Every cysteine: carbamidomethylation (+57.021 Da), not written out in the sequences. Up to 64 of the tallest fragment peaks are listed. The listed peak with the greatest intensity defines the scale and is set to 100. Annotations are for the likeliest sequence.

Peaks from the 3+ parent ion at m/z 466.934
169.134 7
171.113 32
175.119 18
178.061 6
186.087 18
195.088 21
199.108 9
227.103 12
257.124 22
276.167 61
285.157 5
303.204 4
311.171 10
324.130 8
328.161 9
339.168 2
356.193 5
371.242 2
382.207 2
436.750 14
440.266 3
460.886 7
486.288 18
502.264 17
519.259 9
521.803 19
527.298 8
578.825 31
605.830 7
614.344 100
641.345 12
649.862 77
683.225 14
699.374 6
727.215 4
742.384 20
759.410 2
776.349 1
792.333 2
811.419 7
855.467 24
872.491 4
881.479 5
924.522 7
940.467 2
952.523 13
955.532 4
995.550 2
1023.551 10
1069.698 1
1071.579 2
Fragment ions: y1 +R = 175.119; y2 +T = 276.167; y4 +PE = 502.264; y6 +TR = 759.410; y7 +I = 872.491; y7 2+ = 436.750; y8 2+ +V = 486.288; y9 2+ +A = 521.803; y10 2+ +N = 578.825; y11 2+ +A = 614.344; y12 2+ +A = 649.862; b2 +VA = 171.113; b4 +AN = 356.193; y6-NH3 = 742.384; y7-NH3 = 855.467; y11-NH3 2+ = 605.830; b4-NH3 = 339.168; AN internal = 186.087; PE-CO internal = 199.108; PE internal = 227.103; AAN internal = 257.124; NAV internal = 285.157; AANA internal = 328.161; ITR internal = 371.242
Plausible peptides:
  VAANAVITRPETR isolated at M+1, strong
  TFVVPLQSKSHR, very weak
The fragments do not clearly separate these candidates.
Modified residues: none
Formula: C59H104N20O19
Calculated mass: 1396.7787 Da
Share of listed intensity explained: 75%
Neutral mass: 1397.780 Da (M+1 peak)

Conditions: The sample derives from Salmo salar. Conditions of this sample: material: blood plasma. The protease used was trypsin. Acquisition instrument: Q Exactive.